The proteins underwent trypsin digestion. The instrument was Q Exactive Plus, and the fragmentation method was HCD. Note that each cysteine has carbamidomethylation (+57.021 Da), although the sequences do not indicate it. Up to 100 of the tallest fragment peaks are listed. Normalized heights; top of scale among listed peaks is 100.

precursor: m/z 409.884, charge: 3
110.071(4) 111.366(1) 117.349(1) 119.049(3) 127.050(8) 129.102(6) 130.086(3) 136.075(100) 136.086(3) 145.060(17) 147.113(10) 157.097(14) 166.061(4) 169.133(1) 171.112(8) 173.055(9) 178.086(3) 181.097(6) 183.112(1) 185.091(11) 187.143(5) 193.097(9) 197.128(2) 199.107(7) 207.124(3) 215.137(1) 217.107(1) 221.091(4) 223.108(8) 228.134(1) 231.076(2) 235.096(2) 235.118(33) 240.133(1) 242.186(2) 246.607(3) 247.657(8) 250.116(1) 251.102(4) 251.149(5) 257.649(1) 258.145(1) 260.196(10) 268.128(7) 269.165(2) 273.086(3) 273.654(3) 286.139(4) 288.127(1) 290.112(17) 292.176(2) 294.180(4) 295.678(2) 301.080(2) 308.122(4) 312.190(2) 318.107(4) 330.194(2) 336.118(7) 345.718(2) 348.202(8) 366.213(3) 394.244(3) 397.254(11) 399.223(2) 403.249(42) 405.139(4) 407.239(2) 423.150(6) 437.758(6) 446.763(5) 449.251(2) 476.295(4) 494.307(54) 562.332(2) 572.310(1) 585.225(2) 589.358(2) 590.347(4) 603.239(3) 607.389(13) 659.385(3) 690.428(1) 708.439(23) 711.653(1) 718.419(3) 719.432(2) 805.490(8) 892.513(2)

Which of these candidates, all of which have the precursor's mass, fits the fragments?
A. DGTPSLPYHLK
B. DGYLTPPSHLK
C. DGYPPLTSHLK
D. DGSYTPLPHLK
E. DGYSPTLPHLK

E
Matching the b and y ions to the spectrum gives 4 for A, 7 for B, 7 for C, 10 for D and 13 for E.

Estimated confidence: 99%
Identified fragments: 136.08 [Y immonium], 494.31 [y4], 403.25 [y7²⁺], 235.12 [internal PH], 708.44 [y6], 145.06 [a2], 157.10 [internal SP-CO], 607.39 [y5], 397.25 [y3], 185.09 [internal SP], 260.20 [y2], 147.11 [y1], 173.06 [b2], 193.10 [internal GY-CO], 223.11 [internal YS-CO], 247.66 [y4²⁺], 805.49 [y7], 348.20 [internal LPH], 171.11 [internal PT-CO], 336.12 [b3], 199.11 [internal PT], 268.13 [internal SPT-H2O], 437.76 [y8-H2O²⁺], 129.10 [y1-H2O], 181.10 [internal PT-H2O], 423.15 [b4], 446.76 [y8²⁺], 251.15 [internal HL], 187.14 [internal TL-CO], 251.10 [internal YS], 286.14 [internal SPT], 476.30 [y4-H2O], 405.14 [b4-H2O], 110.07 [H immonium], 318.11 [b3-H2O], 308.12 [a3], 221.09 [internal GY], 294.18 [internal PTL-H2O], 130.09 [y1-NH3], 603.24 [b6-H2O], 659.39 [internal PTLPHL], 394.24 [y7-H2O²⁺], 207.12 [internal PH-CO], 345.72 [y6-H2O²⁺], 242.19 [y2-H2O], 449.25 [internal TLPH], 399.22 [internal SPTL], 312.19 [internal PTL], 197.13 [internal TL-H2O], 690.43 [y6-H2O], 215.14 [internal TL]